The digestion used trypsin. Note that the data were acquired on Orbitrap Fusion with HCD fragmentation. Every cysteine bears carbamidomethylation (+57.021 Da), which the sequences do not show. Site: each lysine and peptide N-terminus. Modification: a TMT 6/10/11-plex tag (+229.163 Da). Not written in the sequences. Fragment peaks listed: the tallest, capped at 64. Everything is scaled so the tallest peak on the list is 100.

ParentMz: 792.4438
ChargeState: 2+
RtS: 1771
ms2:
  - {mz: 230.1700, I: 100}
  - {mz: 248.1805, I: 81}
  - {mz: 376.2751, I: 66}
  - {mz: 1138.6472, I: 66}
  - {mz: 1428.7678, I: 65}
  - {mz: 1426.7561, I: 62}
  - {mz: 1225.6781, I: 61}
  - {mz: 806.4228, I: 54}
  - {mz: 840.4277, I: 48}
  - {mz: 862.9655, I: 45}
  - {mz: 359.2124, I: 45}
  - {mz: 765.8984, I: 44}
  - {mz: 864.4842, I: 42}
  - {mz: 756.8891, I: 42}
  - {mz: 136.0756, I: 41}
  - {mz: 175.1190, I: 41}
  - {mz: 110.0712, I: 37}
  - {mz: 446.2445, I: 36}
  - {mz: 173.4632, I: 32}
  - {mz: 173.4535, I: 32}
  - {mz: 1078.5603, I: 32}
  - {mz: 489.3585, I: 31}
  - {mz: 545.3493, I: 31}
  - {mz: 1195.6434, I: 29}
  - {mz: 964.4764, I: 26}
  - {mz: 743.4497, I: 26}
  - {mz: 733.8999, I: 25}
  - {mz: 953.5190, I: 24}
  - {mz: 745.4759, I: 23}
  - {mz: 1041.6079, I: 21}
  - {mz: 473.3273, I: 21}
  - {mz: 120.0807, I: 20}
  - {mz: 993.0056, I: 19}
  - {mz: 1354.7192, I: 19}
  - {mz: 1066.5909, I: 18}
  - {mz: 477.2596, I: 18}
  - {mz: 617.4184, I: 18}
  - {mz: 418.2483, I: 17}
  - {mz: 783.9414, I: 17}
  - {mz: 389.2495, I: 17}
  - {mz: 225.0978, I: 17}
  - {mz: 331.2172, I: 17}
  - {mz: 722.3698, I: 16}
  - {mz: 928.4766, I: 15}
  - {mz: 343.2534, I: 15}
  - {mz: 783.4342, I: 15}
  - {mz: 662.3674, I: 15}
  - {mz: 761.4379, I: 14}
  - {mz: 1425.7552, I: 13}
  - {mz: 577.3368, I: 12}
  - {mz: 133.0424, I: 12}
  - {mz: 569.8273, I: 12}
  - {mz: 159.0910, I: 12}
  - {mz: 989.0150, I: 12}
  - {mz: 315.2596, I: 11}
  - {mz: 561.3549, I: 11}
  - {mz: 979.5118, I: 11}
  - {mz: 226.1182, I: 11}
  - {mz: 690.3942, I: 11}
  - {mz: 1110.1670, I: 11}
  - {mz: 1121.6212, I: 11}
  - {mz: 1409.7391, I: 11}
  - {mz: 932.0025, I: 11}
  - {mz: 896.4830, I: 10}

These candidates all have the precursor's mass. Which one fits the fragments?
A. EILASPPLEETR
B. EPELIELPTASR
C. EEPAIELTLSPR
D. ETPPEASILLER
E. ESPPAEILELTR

E, sequence ESPPAEILELTR. In terms of matched b and y ions, the counts are 5 for A, 3 for B, 3 for C, 3 for D and 11 for E.

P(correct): 99%
Fragment annotation: 230.1700 intact tag, 1138.6472 y10, 1225.6781 y11, 840.4277 b6, 359.2124 b1, 175.1190 y1, 446.2445 b2, 1195.6434 b9, 953.5190 b7, 1066.5909 b8, 418.2483 a2, 783.9414 prec-NH3++, 389.2495 y3, 331.2172 a1, 783.4342 prec-H2O++, 569.8273 y10++, 1121.6212 y10-NH3